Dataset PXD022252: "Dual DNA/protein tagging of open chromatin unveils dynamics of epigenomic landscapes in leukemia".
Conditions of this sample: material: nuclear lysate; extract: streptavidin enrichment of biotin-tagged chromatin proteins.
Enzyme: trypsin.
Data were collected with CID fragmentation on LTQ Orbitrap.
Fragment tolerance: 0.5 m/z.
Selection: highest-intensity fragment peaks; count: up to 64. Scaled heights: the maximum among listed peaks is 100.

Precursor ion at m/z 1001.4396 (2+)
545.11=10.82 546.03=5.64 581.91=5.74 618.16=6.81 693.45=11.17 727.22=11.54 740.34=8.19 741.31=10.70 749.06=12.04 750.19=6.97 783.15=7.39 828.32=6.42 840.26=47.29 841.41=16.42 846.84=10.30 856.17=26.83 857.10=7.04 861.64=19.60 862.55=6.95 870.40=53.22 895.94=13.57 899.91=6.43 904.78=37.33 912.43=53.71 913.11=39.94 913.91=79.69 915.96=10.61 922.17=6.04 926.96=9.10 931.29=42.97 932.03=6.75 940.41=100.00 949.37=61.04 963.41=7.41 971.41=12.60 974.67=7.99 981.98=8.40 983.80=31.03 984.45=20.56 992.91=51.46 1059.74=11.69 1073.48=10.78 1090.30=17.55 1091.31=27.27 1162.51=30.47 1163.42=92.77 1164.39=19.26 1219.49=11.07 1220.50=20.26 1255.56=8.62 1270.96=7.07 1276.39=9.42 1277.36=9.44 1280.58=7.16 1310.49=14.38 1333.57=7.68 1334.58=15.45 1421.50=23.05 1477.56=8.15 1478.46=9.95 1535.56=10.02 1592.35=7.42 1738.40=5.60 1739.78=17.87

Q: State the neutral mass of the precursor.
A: Subtract 1.00728 from the m/z and multiply the result by 2: 2000.865 Da.

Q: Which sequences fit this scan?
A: (+229.16)-GGGGSFGYSYGGGSGGGFSAS
Confidence in the match: confident, 99%
Other candidates: none in contention

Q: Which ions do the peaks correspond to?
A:
545.11: b(5)
783.15: y(10)
840.26: y(11)
841.41: y(11) isotope
912.43: b(8)
971.41: a(9)
1090.30: y(13)
1162.51: b(10)
1219.49: b(11)
1310.49: y(15)
1333.57: b(13)
1477.56: b(15)